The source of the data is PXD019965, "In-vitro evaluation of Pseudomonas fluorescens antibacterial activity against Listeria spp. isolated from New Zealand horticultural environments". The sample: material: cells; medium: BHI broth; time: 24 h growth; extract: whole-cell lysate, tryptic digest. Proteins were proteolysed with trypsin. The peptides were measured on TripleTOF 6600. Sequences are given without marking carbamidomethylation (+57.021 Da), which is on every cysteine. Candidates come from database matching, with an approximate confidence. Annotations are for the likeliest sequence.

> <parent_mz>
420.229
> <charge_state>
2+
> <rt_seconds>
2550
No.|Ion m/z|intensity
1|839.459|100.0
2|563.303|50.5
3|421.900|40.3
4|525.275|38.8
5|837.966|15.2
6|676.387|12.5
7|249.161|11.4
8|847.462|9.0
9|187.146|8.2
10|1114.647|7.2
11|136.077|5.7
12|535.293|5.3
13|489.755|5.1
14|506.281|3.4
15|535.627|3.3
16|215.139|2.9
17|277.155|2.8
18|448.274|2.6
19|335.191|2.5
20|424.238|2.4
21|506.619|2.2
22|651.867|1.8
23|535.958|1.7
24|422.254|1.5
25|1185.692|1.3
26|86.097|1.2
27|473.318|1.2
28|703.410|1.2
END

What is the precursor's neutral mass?
838.443 Da = 2 × (m/z − 1.00728).

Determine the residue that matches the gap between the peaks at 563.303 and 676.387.
The observed gap, 113.084, agrees with the residue mass of leucine or isoleucine (L/I), 113.084.

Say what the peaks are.
86.097 -> immonium L/I; 136.077 -> immonium Y; 249.161 -> a2; 277.155 -> b2; 335.191 -> y3; 448.274 -> y4; 563.303 -> y5; 676.387 -> y6

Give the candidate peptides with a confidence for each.
YIDISTK
Posterior probability: 0.99
Runners-up: none

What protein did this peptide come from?
OmpW family outer membrane protein (U0037_27515, A0ACD4XRD9), residues 193 to 199; it is shared, with other genes numbering 7.

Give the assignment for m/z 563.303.
The ion observed at m/z 563.303 is y5. It represents the last 5 residues (DISTK), charge 1+.

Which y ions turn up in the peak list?
y3, y4, y5 and y6.

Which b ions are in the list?
b2.